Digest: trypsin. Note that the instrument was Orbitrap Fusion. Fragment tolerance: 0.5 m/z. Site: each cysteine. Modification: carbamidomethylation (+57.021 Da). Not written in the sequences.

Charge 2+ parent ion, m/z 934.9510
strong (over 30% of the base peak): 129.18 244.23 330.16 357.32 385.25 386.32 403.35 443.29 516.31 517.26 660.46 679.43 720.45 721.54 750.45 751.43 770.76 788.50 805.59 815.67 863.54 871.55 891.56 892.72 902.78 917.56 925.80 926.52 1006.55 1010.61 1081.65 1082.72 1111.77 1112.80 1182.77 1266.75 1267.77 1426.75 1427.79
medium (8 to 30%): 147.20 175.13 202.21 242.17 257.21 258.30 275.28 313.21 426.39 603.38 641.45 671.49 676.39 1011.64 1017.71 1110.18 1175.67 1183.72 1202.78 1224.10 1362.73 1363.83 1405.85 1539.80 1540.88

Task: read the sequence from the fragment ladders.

Precursor (2+) at m/z 934.9510: neutral mass 1867.887 Da.

From a start of water plus a proton (19.018), the y ions read from the C-terminal end:
y1 147.20: +128.18 = K/Q
y2 275.28: +128.08 = K/Q
y3 403.35: +128.07 = K/Q
y4 516.31: +112.96 = L/I
y5 679.43: +163.12 = Y
y6 750.45: +71.02 = A
y7 863.54: +113.09 = L/I
y8 1010.61: +147.07 = possibly F, or M(+15.99)
y9 1081.65: +71.04 = A
y11 1266.75: +185.10 = perhaps A + N, or G + K/Q (order unknown)
y12 1426.75: +160.00 = C(+57.02)
y13 1539.80: +113.05 = L/I
Going from the last y ion to the whole peptide (MH+): 329.09 = unidentified residues

b ions read from the N-terminal end; the starting point is a proton (1.007):
b2 202.21: +201.20 = perhaps N + S (order unknown)
b3 330.16: +127.95 = K/Q
b4 443.29: +113.13 = L/I
b5 603.38: +160.09 = C(+57.02)
b6 660.46: +57.08 = G
b7 788.50: +128.04 = K/Q
b9 1006.55: +218.05 = perhaps A + F, or A + M(+15.99), or M + S (order unknown)

That gives [201.20](K/Q)LCG(K/Q)A[147.07]LAYL(K/Q)(K/Q)(K/Q); these steps do not settle the rest. Leu and Ile weigh the same, so both are written L.

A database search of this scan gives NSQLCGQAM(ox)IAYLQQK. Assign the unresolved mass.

201.20 Da is NS, whose residues add up to 201.075.
147.07 Da is M(ox), whose residues add up to 147.035.
Whole peptide: calculated 1867.892 Da, measured 1867.887.

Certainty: secure
Peak labels:
129.18,y1-H2O
147.20,y1
202.21,b2
257.21,y2-H2O
258.30,y2-NH3
275.28,y2
313.21,b3-NH3
330.16,b3
385.25,y3-H2O
403.35,y3
426.39,b4-NH3
443.29,b4
516.31,y4
603.38,b5
660.46,b6
679.43,y5
750.45,y6
751.43,y6 M+1
770.76,y13++
788.50,b7
863.54,y7
925.80,precursor-H2O++
1006.55,b9
1010.61,y8
1011.64,y8 M+1
1081.65,y9
1082.72,y9 M+1
1266.75,y11
1267.77,y11 M+1
1426.75,y12
1427.79,y12 M+1
1539.80,y13
1540.88,y13 M+1